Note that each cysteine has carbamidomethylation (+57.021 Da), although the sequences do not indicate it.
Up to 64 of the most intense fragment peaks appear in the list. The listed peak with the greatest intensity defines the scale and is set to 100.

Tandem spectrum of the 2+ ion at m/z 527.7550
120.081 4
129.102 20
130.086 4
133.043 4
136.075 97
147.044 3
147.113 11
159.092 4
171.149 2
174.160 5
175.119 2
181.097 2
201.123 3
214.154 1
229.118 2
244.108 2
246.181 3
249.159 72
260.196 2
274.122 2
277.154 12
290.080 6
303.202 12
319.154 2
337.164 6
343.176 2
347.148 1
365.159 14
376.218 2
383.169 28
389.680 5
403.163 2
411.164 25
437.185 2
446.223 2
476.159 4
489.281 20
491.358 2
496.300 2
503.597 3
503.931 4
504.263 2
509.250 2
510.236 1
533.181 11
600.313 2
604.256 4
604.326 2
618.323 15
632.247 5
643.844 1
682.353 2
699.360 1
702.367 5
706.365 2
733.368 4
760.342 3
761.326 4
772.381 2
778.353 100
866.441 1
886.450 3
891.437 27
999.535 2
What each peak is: y1 (147.11) | y2 (246.18) | y3 (303.20) | y4 (489.28) | y5 (618.32) | y6 (778.35) | y6^2 (389.68) | y7 (891.44) | y7^2 (446.22) | b2 (277.15) | b3 (437.19) | y1-18 (129.10) | y1-17 (130.09) | y5-18 (600.31) | y6-18 (760.34) | y6-17 (761.33) | a2 (249.16) | internal WG (244.11) | internal LC (274.12) | internal CE (290.08) | internal WGV (343.18) | internal LCE (403.16) | internal CEW (476.16) | internal CEWG (533.18) | imm. C(cam) (133.04) | imm. Y (136.08) | imm. W (159.09)
Possible peptides:
* YLCEWGVK | 99%
Mods: only the fixed ones
Molecular formula: C49H71N11O13S
Share of listed intensity explained: 74%
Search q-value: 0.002
Source protein: Secreted beta-glucosidase SUN41 (SUN41, Q59NP5)
Residues: 251-258
Observed mass: 1053.495 Da
Stretches of unproven order: none

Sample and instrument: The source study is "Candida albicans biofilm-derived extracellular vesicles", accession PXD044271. Species: Candida albicans. Sample conditions: strain: SC5314; material: biofilm-derived extracellular vesicles; medium: RPMI 1640 with HEPES; time: 48 h biofilm growth. Protein digestion was performed with trypsin. The instrument was Q Exactive HF.